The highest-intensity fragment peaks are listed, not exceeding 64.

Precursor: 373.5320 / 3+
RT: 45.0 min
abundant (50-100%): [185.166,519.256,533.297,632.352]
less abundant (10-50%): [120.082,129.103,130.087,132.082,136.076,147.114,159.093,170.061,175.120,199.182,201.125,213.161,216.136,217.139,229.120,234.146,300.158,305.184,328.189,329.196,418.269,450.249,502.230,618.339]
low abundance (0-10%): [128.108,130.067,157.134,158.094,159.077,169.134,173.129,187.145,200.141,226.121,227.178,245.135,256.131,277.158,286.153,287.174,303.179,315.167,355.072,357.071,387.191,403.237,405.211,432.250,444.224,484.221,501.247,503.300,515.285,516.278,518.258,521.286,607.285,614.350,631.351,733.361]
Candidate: WAKDPAFQR (secure)
Mods: none; Theoretical neutral mass: 1117.5669 Da; Mass error: +6.5 ppm; Share of listed intensity explained: 17%; Bond coverage: 6 of 8; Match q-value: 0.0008; Order not fixed by the main ion series: W1-K3
Annotated peaks:
  175.120 y1
  303.179 y2
  450.249 y3
  521.286 y4
  618.339 y5
  733.361 y6
  501.247 b4
  158.094 y1-NH3
  286.153 y2-NH3
  484.221 b4-NH3
  120.082 F immonium
  159.093 W immonium

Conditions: The material is from Bombyx mori. The sample: material: whole animal; time: egg, freshly laid (white); stage: egg. Cleaved with trypsin. Fragmentation by HCD; spectra measured on Orbitrap Exploris 480.